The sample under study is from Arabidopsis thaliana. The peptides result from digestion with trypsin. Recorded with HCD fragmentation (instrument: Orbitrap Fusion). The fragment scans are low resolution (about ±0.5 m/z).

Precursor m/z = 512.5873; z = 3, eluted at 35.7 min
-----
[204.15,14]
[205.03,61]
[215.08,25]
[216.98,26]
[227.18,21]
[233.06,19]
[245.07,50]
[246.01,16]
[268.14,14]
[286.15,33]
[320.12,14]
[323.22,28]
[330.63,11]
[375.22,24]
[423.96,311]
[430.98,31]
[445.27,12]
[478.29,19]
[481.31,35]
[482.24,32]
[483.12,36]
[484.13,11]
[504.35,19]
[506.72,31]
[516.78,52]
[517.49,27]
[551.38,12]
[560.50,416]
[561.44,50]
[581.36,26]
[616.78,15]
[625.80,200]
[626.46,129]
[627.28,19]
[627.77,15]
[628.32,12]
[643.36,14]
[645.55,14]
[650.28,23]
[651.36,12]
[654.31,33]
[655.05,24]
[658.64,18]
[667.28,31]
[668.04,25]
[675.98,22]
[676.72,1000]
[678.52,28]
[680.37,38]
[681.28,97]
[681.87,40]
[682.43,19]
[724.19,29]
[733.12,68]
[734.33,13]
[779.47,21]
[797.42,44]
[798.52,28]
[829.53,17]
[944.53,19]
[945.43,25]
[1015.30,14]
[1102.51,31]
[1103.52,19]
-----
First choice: ALTMSADGERESLR
P(correct): 99%
Could also be: none
Modifications: none
Elemental formula: C61H106N20O24S
Calculated monoisotopic mass: 1534.7410 Da
Matched intensity: 62%
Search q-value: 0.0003
Protein's organism: Arabidopsis thaliana
Observed mass: 1534.740 Da
Order not fixed by the main ion series: S5-A6, G8-E11, S12-L13
Assigned peaks:
- y12^2, 676.72
- y10^2, 560.50
- y7^2, 423.96
- y11^2, 625.80
- b13^2, 681.28
- y13^2, 733.12
- y8^2, 481.31
- b3, 286.15
- p-H2O^3, 506.72
- b11^2, 581.36
- y3, 375.22